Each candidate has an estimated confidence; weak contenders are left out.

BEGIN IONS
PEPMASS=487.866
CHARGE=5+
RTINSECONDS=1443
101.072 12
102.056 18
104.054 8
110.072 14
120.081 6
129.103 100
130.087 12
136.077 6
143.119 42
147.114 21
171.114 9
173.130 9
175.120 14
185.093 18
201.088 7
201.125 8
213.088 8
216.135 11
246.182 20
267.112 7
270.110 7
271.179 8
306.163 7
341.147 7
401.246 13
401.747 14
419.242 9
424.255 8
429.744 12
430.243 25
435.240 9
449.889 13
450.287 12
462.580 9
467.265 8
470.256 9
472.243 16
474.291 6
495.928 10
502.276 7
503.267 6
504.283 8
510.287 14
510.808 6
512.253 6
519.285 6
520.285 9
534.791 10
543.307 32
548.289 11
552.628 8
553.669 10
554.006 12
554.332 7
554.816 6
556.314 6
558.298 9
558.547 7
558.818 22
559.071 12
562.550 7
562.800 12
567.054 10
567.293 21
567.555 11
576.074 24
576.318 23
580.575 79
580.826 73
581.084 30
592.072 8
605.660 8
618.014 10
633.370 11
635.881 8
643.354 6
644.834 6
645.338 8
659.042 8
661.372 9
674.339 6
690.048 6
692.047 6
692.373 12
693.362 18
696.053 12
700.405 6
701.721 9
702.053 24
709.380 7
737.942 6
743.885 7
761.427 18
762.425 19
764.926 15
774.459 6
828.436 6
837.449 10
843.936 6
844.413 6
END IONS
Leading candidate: AVEHAIKGMLPHNSLGAQMFRK
Match confidence: 0.99
Chemical formula: C107H175N33O28S2
Calculated monoisotopic mass: 2434.2726 Da
Cleavages seen: 13 of 21
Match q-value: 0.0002
From protein: Large ribosomal subunit protein uL13 (rplM, A0A8S0XVB5)
Position in protein: 100-121
Organism: Acididesulfobacillus acetoxydans
Measured neutral mass: 2434.294 Da
Order taken from the database: A1-V2, E3-A5, G8-L10, H12-N13, Q18-M19, F20-R21
Interpreted peaks: 147.114 y1 | 450.287 y3 | 709.380 y5 | 837.449 y7 | 519.285 y9^2 | 644.834 y11^2 | 693.362 y12^2 | 462.580 y12^3 | 843.936 y15^2 | 605.660 y16^3 | 643.354 y17^3 | 171.114 b2 | 495.928 b14^3 | 828.436 b16^2 | 552.628 b16^3 | 576.318 b17^3 | 129.103 y1-H2O | 130.087 y1-NH3 | 510.287 y9-H2O^2 | 567.293 y10-H2O^2 | 143.119 a2 | 101.072 Q immonium | 102.056 E immonium | 104.054 M immonium | 110.072 H immonium | 120.081 F immonium | 645.338 y11^2+i

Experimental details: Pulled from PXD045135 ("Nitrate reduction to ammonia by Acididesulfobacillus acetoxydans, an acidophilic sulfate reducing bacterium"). The sample was prepared from Acididesulfobacillus acetoxydans. Acididesulfobacillus acetoxydans, an acidophilic sulfate reducer, was grown with nitrate or sulfate as electron acceptor to find enzymes of dissimilatory nitrate reduction to ammonium. Comparative proteomics of four biological replicates per condition was performed. Sample details: strain: DSM 29876; material: cells; medium: anoxic basal medium with glycerol and yeast extract; time: mid-exponential phase; treatment: sulfate as electron acceptor (20 mM sulfate). The proteins were cleaved with trypsin. Acquired on Orbitrap Exploris 480 with HCD.